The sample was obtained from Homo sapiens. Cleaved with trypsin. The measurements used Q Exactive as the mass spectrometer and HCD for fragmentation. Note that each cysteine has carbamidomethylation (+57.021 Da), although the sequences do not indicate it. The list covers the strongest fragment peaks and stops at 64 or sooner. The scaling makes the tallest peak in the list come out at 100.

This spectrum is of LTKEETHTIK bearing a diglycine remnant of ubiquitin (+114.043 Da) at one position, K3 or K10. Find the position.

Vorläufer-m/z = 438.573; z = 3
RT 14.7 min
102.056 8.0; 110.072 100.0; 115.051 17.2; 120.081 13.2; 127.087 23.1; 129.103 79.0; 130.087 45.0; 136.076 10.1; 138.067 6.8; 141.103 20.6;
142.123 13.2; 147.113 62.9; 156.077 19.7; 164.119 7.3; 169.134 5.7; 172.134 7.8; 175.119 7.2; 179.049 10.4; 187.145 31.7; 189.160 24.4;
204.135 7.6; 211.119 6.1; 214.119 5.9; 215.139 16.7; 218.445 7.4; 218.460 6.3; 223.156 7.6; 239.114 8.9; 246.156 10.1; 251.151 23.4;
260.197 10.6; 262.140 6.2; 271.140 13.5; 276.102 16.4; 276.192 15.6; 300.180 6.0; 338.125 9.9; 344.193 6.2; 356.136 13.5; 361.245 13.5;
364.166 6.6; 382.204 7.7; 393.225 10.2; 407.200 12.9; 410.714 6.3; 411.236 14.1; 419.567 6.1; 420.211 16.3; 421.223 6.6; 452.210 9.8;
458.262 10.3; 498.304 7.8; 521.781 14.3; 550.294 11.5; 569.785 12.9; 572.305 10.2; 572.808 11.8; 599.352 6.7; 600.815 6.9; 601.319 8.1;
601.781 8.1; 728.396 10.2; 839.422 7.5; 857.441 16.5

The peptide is LTK[+114.0429]EETHTIK, with the modification on K3. The evidence from y1 at 147.113, y3 at 361.245 and y7 at 857.441 fits K3 and not K10.

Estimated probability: 0.99
Annotation: {"imm. H": 110.07, "y1-H2O": 129.10, "y1": 147.11, "y1-NH3": 130.09, "a2": 187.15, "b2": 215.14, "y7": 857.44, "y3": 361.25, "y8++": 550.29, "y2": 260.20, "y6": 728.40, "y9++ isotope": 601.32, "imm. E": 102.06, "y4": 498.30, "y7-H2O": 839.42, "y9++": 600.82, "y5": 599.35, "y5++": 300.18}